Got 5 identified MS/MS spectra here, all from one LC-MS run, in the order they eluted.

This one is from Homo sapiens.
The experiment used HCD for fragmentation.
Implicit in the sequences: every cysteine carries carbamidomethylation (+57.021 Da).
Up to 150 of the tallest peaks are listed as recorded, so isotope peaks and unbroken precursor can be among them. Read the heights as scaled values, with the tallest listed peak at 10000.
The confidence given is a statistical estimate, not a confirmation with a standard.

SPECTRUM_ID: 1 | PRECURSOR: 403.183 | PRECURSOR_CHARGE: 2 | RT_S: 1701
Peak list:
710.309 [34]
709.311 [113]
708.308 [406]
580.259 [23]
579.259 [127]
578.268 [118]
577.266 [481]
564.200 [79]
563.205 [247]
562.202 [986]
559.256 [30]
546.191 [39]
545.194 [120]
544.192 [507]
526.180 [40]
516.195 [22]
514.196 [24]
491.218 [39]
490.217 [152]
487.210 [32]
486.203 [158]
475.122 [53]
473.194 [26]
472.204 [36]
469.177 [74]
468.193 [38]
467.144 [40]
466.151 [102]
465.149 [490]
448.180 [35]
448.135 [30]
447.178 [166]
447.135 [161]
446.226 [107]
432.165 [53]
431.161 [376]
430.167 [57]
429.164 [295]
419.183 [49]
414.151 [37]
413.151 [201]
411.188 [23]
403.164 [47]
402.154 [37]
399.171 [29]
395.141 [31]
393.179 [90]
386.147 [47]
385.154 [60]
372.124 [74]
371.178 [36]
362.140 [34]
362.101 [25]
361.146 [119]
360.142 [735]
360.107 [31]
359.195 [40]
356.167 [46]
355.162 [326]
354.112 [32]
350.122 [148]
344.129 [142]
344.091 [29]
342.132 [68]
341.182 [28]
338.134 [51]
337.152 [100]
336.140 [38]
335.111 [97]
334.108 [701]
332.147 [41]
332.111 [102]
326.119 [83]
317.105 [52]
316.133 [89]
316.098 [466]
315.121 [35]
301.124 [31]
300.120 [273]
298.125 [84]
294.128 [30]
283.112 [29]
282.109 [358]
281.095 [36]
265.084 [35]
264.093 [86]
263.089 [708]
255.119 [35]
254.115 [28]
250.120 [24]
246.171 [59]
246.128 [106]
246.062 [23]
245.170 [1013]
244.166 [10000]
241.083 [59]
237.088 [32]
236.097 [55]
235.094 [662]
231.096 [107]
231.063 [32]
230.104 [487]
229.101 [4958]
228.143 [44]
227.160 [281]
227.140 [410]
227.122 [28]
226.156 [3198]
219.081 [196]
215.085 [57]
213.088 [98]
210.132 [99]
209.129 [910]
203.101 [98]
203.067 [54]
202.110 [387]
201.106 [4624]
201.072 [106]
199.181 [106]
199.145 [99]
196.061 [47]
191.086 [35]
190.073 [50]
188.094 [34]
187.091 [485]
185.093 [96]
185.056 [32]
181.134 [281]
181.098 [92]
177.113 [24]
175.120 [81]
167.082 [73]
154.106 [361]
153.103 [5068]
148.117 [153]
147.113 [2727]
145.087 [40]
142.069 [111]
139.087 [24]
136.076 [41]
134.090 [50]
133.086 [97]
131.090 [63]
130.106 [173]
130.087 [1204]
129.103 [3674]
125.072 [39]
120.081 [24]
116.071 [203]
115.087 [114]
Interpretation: PMMSDPK (confidence 0.99)
Chemical formula: C33H56N8O11S2
Peak annotations: 147.11 [y1], 244.17 [y2], 359.20 [y3], 446.23 [y4], 577.27 [y5], 708.31 [y6], 229.10 [b2], 360.14 [b3], 447.18 [b4], 562.20 [b5], 129.10 [y1-18], 130.09 [y1-17], 226.16 [y2-18], 227.14 [y2-17], 341.18 [y3-18], 559.26 [y5-18], 342.13 [b3-18], 429.16 [b4-18], 544.19 [b5-18], 201.11 [a2], 332.15 [a3], 419.18 [a4], 185.06 [int SD-18], 185.09 [int DP-28], 191.09 [int MS-28], 201.07 [int MS-18], 203.07 [int SD], 213.09 [int DP], 219.08 [int MS], 235.09 [int MM-28], 263.09 [int MM], 282.11 [int SDP-18], 300.12 [int SDP], 316.10 [int MSD-18], 332.11 [int MMS-18], 334.11 [int MSD], 350.12 [int MMS], 431.16 [int MSDP], 465.15 [int MMSD], 130.11 [y1-18 isotope], 131.09 [y1-17 isotope], 148.12 [y1 isotope], 202.11 [a2 isotope], 227.16 [y2-18 isotope], 228.14 [y2-17 isotope], 230.10 [b2 isotope], 236.10 [int MM-28 isotope], 245.17 [y2 isotope], 246.17 [y2 2nd isotope], 264.09 [int MM isotope], 283.11 [int SDP-18 isotope], 301.12 [int SDP isotope], 335.11 [int MSD isotope], 361.15 [b3 isotope], 430.17 [b4-18 isotope], 432.17 [int MSDP isotope], 448.18 [b4 isotope], 466.15 [int MMSD isotope], 545.19 [b5-18 isotope], 563.21 [b5 isotope], 578.27 [y5 isotope], 709.31 [y6 isotope], 710.31 [y6 2nd isotope]

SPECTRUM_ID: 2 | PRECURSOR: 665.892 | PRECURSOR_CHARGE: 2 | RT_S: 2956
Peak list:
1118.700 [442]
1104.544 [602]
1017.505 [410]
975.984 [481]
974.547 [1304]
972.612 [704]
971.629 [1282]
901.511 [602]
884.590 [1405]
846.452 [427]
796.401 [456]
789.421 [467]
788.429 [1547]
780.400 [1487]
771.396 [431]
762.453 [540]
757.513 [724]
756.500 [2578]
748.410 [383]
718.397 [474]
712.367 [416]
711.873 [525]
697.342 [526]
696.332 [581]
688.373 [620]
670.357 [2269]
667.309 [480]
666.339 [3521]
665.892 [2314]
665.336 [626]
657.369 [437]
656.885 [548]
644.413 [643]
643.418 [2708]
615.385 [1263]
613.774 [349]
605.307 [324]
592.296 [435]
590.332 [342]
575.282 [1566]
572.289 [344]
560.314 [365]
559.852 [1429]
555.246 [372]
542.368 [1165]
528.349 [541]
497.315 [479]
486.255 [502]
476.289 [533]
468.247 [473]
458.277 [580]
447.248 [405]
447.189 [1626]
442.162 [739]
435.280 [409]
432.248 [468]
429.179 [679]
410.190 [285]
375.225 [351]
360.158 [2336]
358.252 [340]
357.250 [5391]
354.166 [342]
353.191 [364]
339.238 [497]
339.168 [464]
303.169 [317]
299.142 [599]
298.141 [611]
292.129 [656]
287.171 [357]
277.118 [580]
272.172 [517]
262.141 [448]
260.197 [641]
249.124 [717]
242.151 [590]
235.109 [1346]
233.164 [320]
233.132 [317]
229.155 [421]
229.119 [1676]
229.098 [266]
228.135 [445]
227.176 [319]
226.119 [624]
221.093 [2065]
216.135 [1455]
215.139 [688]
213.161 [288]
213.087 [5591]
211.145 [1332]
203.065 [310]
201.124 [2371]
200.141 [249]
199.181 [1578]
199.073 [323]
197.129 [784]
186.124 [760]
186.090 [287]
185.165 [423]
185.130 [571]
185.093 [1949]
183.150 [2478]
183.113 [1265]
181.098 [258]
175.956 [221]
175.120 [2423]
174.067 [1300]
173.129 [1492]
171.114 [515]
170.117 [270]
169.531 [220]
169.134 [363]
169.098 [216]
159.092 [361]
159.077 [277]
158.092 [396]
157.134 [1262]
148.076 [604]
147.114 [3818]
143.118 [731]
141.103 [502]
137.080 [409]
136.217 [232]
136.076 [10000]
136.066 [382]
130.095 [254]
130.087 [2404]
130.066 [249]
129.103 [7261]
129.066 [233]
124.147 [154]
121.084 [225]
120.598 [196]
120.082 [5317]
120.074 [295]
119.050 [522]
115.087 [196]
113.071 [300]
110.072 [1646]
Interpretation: PDFSKITGKPIK (confidence 0.99)
Chemical formula: C62H103N15O17
Peak annotations: 147.11 [y1], 260.20 [y2], 357.25 [y3], 542.37 [y5], 643.42 [y6], 756.50 [y7], 884.59 [y8], 971.63 [y9], 1118.70 [y10], 559.85 [y10^2+], 213.09 [b2], 360.16 [b3], 447.19 [b4], 575.28 [b5], 688.37 [b6], 789.42 [b7], 846.45 [b8], 974.55 [b9], 129.10 [y1-18], 130.09 [y1-17], 339.24 [y3-18], 429.18 [b4-18], 670.36 [b6-18], 771.40 [b7-18], 185.09 [a2], 656.89 [parent-18^2+], 657.37 [parent-17^2+], 665.89 [parent^2+], 287.17 [int TGK], 476.29 [int FSKI], 120.08 [F immonium], 121.08 [F immonium isotope], 358.25 [y3 isotope]

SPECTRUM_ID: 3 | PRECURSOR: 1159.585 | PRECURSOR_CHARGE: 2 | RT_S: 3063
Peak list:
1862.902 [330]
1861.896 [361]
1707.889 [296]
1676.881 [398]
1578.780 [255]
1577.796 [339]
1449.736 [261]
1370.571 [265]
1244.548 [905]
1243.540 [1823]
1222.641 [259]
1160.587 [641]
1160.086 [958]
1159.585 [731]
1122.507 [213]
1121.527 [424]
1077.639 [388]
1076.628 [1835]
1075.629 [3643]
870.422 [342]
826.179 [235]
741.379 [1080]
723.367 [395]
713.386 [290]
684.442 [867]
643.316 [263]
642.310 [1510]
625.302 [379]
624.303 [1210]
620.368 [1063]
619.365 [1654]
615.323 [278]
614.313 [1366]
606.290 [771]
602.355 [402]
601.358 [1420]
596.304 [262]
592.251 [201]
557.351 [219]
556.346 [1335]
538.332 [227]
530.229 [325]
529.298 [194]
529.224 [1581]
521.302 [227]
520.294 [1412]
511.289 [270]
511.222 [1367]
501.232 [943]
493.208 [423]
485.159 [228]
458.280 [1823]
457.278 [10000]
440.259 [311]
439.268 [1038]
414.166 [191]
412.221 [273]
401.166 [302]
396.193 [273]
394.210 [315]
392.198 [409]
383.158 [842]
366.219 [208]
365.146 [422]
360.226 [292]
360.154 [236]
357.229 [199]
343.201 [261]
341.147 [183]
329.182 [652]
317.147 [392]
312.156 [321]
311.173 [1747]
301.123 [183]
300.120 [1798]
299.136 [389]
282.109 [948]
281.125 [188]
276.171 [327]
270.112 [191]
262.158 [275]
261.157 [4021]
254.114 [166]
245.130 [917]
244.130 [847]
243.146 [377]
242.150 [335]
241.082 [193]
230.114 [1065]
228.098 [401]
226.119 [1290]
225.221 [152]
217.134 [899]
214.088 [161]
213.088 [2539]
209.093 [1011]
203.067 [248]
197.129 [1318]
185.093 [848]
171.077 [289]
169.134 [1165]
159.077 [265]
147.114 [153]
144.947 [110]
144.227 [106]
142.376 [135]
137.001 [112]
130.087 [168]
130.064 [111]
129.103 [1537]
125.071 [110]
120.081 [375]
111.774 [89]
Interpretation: PDSTGALVEEEDPFFKVPVNK (confidence 0.99)
Chemical formula: C105H160N24O35
Peak annotations: 147.11 [y1], 261.16 [y2], 360.23 [y3], 457.28 [y4], 556.35 [y5], 684.44 [y6], 1075.63 [y9], 1577.80 [y13], 213.09 [b2], 300.12 [b3], 401.17 [b4], 529.22 [b6], 642.31 [b7], 741.38 [b8], 870.42 [b9], 1243.54 [b12], 1861.90 [b17], 129.10 [y1-18], 130.09 [y1-17], 243.15 [y2-18], 244.13 [y2-17], 343.20 [y3-17], 439.27 [y4-18], 282.11 [b3-18], 383.16 [b4-18], 511.22 [b6-18], 624.30 [b7-18], 723.37 [b8-18], 185.09 [a2], 501.23 [a6], 614.31 [a7], 713.39 [a8], 1159.59 [parent^2+], 159.08 [int TG], 169.13 [int VP-28], 197.13 [int VP], 203.07 [int DS], 217.13 [int PF-28], 230.11 [int TGA], 242.15 [int GAL], 245.13 [int PF], 276.17 [int FK], 311.17 [int PVN], 317.15 [int STGA], 360.15 [int DPF], 392.20 [int PFF], 520.29 [int PFFK], 619.37 [int PFFKV], 120.08 [F immonium], 262.16 [y2 isotope], 301.12 [b3 isotope], 458.28 [y4 isotope], 521.30 [int PFFK isotope], 530.23 [b6 isotope], 557.35 [y5 isotope], 620.37 [int PFFKV isotope], 625.30 [b7-18 isotope], 643.32 [b7 isotope], 1076.63 [y9 isotope], 1077.64 [y9 2nd isotope], 1160.09 [parent^2+ isotope], 1160.59 [parent^2+ 2nd isotope], 1244.55 [b12 isotope], 1862.90 [b17 isotope]

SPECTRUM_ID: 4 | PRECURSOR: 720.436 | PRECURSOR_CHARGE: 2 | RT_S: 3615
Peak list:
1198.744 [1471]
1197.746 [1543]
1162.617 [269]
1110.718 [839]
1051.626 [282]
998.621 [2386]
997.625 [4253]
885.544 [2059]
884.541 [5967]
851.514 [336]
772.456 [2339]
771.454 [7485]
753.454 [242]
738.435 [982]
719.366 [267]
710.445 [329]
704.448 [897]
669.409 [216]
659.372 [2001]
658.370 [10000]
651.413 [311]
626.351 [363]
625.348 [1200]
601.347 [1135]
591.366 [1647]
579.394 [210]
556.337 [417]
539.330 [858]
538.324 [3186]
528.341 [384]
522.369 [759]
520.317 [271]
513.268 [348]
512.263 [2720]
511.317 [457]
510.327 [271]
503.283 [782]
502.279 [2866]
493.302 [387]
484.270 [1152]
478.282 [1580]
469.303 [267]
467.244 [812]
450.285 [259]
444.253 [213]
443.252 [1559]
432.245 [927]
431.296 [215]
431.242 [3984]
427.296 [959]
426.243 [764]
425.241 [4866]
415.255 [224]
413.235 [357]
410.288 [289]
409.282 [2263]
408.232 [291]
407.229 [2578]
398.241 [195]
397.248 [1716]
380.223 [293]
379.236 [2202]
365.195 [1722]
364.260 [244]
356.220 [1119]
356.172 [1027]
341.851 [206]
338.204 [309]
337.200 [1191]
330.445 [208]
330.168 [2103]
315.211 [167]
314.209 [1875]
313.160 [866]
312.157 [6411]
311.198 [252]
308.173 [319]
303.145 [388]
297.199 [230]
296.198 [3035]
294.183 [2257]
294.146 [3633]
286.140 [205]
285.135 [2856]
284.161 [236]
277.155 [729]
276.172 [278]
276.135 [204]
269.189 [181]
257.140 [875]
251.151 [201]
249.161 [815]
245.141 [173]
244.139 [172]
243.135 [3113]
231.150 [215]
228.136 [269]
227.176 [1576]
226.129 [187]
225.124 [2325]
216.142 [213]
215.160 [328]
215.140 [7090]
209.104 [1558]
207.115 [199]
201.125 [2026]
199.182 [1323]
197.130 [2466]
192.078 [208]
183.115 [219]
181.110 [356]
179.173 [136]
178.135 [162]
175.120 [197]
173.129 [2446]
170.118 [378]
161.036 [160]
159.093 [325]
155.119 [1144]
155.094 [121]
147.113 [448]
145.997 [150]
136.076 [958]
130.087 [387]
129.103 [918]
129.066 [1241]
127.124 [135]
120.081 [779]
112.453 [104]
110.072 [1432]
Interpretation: EISILLLGVAHFK (confidence 0.99)
Chemical formula: C69H114N16O17
Peak annotations: 147.11 [y1], 294.18 [y2], 431.24 [y3], 502.28 [y4], 601.35 [y5], 658.37 [y6], 771.45 [y7], 884.54 [y8], 997.63 [y9], 1110.72 [y10], 1197.75 [y11], 243.14 [b2], 330.17 [b3], 443.25 [b4], 556.34 [b5], 129.10 [y1-18], 130.09 [y1-17], 276.17 [y2-18], 277.16 [y2-17], 413.24 [y3-18], 484.27 [y4-18], 225.12 [b2-18], 312.16 [b3-18], 425.24 [b4-18], 538.32 [b5-18], 651.41 [b6-18], 215.14 [a2], 415.26 [a4], 528.34 [a5], 173.13 [int IS-28], 181.11 [int AH-28], 183.12 [int IS-18], 199.18 [int IL-28], 201.13 [int IS], 209.10 [int AH], 227.18 [int IL], 228.14 [int GVA], 257.14 [int HF-28], 285.14 [int HF], 296.20 [int ISI-18], 308.17 [int VAH], 314.21 [int ISI], 356.17 [int AHF], 365.20 [int GVAH], 427.30 [int ISIL], 110.07 [H immonium], 120.08 [F immonium], 216.14 [a2 isotope], 226.13 [b2-18 isotope], 244.14 [b2 isotope], 286.14 [int HF isotope], 297.20 [int ISI-18 isotope], 313.16 [b3-18 isotope], 315.21 [int ISI isotope], 426.24 [b4-18 isotope], 432.25 [y3 isotope], 444.25 [b4 isotope], 503.28 [y4 isotope], 539.33 [b5-18 isotope], 659.37 [y6 isotope], 772.46 [y7 isotope], 885.54 [y8 isotope], 998.62 [y9 isotope], 1198.74 [y11 isotope]

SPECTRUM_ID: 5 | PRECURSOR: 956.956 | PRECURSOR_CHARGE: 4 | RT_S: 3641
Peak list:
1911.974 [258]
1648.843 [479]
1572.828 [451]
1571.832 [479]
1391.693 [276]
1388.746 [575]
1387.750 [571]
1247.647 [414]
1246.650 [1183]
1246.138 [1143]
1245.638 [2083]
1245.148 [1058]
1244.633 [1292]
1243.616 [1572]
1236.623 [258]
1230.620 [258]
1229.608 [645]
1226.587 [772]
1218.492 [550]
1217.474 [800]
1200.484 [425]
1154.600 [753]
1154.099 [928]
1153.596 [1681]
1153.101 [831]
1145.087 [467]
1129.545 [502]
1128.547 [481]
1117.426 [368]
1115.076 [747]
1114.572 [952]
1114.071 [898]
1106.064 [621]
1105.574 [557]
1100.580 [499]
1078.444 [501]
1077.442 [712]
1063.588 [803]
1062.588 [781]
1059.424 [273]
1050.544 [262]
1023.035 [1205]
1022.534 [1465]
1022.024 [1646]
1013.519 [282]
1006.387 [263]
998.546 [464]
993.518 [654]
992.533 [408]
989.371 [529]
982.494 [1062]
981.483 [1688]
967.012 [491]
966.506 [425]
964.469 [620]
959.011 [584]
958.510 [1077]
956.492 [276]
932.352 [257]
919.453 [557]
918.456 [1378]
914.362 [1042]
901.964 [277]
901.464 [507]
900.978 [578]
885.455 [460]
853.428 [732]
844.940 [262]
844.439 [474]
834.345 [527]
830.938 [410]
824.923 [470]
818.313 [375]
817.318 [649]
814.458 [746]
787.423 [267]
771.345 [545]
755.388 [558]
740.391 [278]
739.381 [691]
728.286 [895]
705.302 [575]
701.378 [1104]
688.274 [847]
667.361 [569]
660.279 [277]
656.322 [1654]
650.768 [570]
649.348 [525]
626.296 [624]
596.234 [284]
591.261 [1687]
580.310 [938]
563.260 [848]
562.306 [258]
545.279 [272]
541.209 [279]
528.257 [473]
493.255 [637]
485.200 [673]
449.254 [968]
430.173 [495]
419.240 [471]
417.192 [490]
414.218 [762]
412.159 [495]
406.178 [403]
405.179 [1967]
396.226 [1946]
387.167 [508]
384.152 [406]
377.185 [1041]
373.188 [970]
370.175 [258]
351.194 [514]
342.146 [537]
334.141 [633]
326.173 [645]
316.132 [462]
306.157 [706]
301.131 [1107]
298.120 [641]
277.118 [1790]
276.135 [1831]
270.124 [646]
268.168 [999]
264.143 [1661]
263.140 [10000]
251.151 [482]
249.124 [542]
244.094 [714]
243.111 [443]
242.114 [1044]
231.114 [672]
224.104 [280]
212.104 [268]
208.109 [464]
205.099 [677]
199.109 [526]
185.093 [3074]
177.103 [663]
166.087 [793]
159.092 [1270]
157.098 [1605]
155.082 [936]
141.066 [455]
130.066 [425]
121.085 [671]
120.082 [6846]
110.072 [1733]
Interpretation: AGFEWNEDGAGTTPSPGLQPAHLTFPLDYHLNQPF (confidence 0.90)
Chemical formula: C176H246N44O53
Peak annotations: 166.09 [y1], 263.14 [y2], 755.39 [y6], 918.46 [y7], 1243.62 [y10], 1153.10 [y20^2+], 276.14 [b3], 405.18 [b4], 591.26 [b5], 705.30 [b6], 834.35 [b7], 1006.39 [b9], 1077.44 [b10], 373.19 [y3-18], 1128.55 [y9-18], 1129.55 [y9-17], 1226.59 [y10-17], 1236.62 [y22-17^2+], 387.17 [b4-18], 688.27 [b6-17], 817.32 [b7-17], 932.35 [b8-17], 989.37 [b9-17], 1059.42 [b10-18], 1117.43 [b11-17], 377.19 [a4], 224.10 [int SPG-18], 242.11 [int SPG], 244.09 [int DGA], 268.17 [int PGL], 306.16 [int PAH], 316.13 [int GFE-18], 326.17 [int PLD], 334.14 [int GFE], 396.23 [int PGLQ], 414.22 [int YHL], 419.24 [int PAHL], 430.17 [int EWN], 493.26 [int HLNQ], 528.26 [int YHLN], 580.31 [int PSPGLQ], 626.30 [int PLDYH], 667.36 [int PAHLTF], 739.38 [int PLDYHL], 110.07 [H immonium], 120.08 [F immonium], 159.09 [W immonium], 121.09 [F immonium isotope], 264.14 [y2 isotope], 919.45 [y7 isotope], 1078.44 [b10 isotope], 1153.60 [y20^2+ isotope], 1154.10 [y20^2+ 2nd isotope], 1154.60 [y20^2+ 3rd isotope]